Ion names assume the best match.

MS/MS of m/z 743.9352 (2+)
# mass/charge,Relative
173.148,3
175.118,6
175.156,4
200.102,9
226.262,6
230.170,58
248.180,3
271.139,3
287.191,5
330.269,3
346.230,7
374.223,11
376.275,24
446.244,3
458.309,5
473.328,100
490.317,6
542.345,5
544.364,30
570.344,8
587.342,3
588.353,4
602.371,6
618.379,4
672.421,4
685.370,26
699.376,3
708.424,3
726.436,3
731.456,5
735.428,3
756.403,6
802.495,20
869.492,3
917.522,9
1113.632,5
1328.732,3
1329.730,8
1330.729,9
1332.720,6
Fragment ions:
376.28 → y1
490.32 → y2
618.38 → y3
731.46 → y4
802.50 → y5
917.52 → y6
287.19 → b1
374.22 → b2
570.34 → b4
685.37 → b5
756.40 → b6
869.49 → b7
346.23 → a2
542.35 → a4
230.17 → intact tag
Leading candidate: (tmt)-GSPVN(deam)ALQNK(tmt)
P(correct): 0.99
Mods: a TMT 6/10/11-plex tag on the N-terminus, deamidation on N5 and a TMT 6/10/11-plex tag on K10
Formula: C59[13C]8H113N15[15N]2O20
Mass error: +0.1 ppm
Matched intensity: 45%
Bonds covered: 8 of 9
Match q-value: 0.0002
Observed mass: 1485.856 Da
Residues the ladder does not order: P3-V4

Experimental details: Species: Homo sapiens. Cell pellets lysed in SDT buffer, FASP trypsin digestion, TMT 6-plex labelling, high-pH reverse-phase fractionation, nanoLC C18 separation, Orbitrap data-dependent top10 HCD acquisition in positive mode. Sample conditions: strain: SaOS-2; material: osteosarcoma cells; tmt mix: MST4 overexpression and empty vector control, three replicates each. Enzymatic digestion was performed using trypsin. Instrument and fragmentation method: Orbitrap Fusion, HCD.